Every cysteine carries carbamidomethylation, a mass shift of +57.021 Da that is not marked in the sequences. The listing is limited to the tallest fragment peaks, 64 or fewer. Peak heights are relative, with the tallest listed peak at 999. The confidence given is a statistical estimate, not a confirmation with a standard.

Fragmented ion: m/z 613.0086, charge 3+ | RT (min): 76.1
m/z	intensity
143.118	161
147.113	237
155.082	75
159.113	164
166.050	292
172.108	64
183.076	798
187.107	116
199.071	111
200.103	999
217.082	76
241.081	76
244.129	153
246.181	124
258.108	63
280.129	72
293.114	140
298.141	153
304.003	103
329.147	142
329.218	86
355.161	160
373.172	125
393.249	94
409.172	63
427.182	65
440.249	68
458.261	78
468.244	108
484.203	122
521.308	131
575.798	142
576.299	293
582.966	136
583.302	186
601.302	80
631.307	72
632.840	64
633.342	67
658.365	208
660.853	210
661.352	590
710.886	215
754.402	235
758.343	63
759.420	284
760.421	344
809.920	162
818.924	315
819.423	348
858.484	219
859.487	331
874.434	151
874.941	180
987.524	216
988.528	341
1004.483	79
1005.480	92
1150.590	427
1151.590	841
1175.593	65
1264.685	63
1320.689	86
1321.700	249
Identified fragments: none made
Top candidate: unidentified
Observed mass: 1836.004 Da

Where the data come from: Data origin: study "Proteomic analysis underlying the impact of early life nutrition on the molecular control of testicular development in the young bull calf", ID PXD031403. Sample organism: Bos taurus. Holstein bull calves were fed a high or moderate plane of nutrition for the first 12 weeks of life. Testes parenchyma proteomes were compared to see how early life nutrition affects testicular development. The sample: material: testes parenchyma. The digestion used trypsin. Acquisition details: instrument Q Exactive, fragmentation HCD.